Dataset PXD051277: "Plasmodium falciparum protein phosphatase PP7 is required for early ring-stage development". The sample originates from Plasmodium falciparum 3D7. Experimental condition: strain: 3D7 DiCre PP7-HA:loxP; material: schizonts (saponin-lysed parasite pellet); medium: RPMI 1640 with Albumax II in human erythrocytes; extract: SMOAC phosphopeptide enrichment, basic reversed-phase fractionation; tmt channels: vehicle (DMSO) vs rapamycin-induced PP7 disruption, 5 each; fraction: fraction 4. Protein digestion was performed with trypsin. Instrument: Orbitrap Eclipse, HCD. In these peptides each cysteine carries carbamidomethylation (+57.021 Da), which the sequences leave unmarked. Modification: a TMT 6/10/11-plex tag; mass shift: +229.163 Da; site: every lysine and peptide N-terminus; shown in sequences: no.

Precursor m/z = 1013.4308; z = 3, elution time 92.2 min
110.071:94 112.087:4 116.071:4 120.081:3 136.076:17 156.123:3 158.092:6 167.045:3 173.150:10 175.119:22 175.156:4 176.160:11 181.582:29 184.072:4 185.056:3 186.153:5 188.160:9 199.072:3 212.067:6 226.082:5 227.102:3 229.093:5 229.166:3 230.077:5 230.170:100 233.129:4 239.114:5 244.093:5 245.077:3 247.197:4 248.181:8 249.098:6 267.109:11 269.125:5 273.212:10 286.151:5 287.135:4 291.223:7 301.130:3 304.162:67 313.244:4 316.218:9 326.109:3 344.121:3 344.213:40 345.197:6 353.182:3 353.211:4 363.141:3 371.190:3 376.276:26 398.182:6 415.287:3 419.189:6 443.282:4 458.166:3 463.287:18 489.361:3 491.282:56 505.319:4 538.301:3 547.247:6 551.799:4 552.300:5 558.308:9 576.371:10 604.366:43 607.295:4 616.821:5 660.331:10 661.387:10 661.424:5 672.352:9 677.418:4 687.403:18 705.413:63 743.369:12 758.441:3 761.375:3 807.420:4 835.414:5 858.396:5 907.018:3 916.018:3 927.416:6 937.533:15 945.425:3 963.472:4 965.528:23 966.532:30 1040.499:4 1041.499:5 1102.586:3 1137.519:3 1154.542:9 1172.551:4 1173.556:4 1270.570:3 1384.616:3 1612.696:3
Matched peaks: 175.119 -> y1 +R, 304.162 -> y2 +E, 419.189 -> y3 +D, 547.247 -> y4 +Q, 660.331 -> y5 +L, 344.213 -> b1 +N, 491.282 -> b2 +F, 604.366 -> b3 +I, 705.413 -> b4 +T, 965.528 -> b6 +PY, 1102.586 -> b7 +H, 551.799 -> b7 2+, 158.092 -> y1-NH3, 286.151 -> y2-H2O, 287.135 -> y2-NH3, 743.369 -> y6-H3PO4, 858.396 -> y7-H3PO4, 687.403 -> b4-H2O, 316.218 -> a1, 463.287 -> a2, 576.371 -> a3, 677.418 -> a4, 937.533 -> a6, 226.082 -> internal EN-H2O, 229.093 -> internal NN, 230.077 -> internal ND, 239.114 -> internal HE-CO, 244.093 -> internal EN, 245.077 -> internal DE, 249.098 -> internal HE-H2O, 267.109 -> internal HE, 301.130 -> internal YH, 344.121 -> internal NND, 398.182 -> internal PYH, 458.166 -> internal NNND, 110.071 -> imm H, 112.087 -> imm R-NH3, 120.081 -> imm F, 136.076 -> imm Y, 230.170 -> cleaved tag, 552.300 -> b7 2+ M+1
Top candidate: NFITPYHENNNDNLS(+79.97)DT(+79.97)LQDER [secure, 98%]
Mods: phosphorylation on S15 and phosphorylation on T17
Formula: C119[13C]4H187N34[15N]O51P2
Theoretical neutral mass: 3037.2695 Da
Mass error: +0.4 ppm
Intensity explained: 68%
Bond coverage: 11 of 21
Protein: Uncharacterized protein (PF3D7_0824800, Q8IB82)
Position in protein: 624-645
Measured neutral mass: 3037.271 Da
Stretches of unproven order: P5-Y6, E8-T17